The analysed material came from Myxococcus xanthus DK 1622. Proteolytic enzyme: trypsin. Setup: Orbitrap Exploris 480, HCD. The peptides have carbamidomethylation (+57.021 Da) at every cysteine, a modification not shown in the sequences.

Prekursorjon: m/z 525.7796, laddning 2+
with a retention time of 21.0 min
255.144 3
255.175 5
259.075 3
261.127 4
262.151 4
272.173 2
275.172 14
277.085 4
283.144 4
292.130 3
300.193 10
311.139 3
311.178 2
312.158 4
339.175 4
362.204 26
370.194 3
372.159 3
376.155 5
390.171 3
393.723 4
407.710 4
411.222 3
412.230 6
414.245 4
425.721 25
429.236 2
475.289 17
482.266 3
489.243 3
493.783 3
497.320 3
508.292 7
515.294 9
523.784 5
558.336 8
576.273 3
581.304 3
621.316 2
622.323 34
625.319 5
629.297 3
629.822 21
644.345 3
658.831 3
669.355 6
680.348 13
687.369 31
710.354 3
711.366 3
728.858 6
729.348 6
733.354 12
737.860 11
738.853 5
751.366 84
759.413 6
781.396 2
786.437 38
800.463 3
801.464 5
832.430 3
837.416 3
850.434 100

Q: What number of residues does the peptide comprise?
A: A total of 10 residues.

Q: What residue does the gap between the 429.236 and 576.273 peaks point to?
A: The peaks are 147.037 apart, matching methionine (M) with oxidation with residue mass 147.035.

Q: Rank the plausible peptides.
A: SLVEM[Oxidation]LSAGK
Certainty: 0.99

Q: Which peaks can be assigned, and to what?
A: internal EM[Oxidation]-H2O = 259.08 | internal M[Oxidation]L = 261.13 | y3 = 275.17 | internal EM[Oxidation] = 277.09 | b3 = 300.19 | y4 = 362.20 | internal EM[Oxidation]L-H2O = 372.16 | internal VEM[Oxidation] = 376.16 | internal EM[Oxidation]L = 390.17 | y8-CH4SO^2+ = 393.72 | b4-H2O = 411.22 | y8^2+ = 425.72 | b4 = 429.24 | y5 = 475.29 | y9^2+ = 482.27 | internal LVEM[Oxidation] = 489.24 | parent-CH4SO^2+ = 493.78 | b5 = 576.27 | y6 = 622.32 | y7-CH4SO = 687.37 | y7-H2O = 733.35 | y7 = 751.37 | y8-CH4SO = 786.44 | y8-H2O = 832.43 | y8 = 850.43

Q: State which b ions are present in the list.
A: b3, b4 and b5.

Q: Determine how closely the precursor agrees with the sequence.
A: With a calculated m/z of 525.7786, the error comes to +1.9 ppm.